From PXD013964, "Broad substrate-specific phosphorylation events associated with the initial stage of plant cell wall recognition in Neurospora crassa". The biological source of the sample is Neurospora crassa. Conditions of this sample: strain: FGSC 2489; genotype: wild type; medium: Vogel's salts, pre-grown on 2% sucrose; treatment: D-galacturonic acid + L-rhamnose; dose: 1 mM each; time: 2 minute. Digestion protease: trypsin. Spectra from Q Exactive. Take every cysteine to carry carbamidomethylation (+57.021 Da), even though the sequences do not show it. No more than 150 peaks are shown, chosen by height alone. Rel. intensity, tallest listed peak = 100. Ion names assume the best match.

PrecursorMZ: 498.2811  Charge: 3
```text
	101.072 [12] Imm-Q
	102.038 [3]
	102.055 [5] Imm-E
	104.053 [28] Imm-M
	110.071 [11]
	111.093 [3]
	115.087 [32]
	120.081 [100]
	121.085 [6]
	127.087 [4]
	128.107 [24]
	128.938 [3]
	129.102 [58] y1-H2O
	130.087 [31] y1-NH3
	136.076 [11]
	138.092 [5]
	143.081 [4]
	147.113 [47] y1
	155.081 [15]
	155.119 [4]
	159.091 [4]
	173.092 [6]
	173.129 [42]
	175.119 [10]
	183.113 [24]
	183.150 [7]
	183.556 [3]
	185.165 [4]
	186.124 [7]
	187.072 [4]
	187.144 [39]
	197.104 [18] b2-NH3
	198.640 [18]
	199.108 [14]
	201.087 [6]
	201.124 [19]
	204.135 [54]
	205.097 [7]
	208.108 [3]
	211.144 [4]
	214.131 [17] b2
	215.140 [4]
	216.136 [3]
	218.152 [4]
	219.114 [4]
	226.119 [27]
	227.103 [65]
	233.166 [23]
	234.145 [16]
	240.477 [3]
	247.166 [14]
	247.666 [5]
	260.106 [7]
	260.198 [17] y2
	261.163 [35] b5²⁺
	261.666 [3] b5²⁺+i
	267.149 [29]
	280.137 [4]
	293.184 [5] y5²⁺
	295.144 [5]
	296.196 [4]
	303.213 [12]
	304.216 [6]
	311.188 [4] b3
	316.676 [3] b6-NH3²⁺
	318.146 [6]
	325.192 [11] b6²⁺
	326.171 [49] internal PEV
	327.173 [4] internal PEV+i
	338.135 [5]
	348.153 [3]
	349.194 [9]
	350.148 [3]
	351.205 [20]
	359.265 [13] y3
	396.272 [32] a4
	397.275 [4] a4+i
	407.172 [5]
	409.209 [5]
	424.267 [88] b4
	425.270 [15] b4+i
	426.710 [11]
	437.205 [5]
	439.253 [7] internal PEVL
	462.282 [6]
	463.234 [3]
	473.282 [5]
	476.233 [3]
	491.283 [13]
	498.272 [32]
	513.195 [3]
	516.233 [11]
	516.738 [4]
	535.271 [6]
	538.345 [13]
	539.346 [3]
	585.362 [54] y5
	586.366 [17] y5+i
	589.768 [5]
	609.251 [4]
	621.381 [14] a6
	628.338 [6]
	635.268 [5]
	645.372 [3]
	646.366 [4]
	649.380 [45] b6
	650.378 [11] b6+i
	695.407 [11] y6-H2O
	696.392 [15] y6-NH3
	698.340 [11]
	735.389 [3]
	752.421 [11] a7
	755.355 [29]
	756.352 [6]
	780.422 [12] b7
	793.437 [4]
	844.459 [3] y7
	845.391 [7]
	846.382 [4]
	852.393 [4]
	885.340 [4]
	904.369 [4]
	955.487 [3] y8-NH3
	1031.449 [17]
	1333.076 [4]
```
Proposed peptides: {"GRPLPQMQPEVLK": "99%"}
Modified residues: none; Formula: C66H113N19O18S; Mass error: -1.1 ppm; Explained intensity: 40%; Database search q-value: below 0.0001; From protein: Alpha-aminoadipate reductase (lys-3, Q1K933); Taxon: Neurospora crassa; Order taken from the database: G1-R2, P9-E10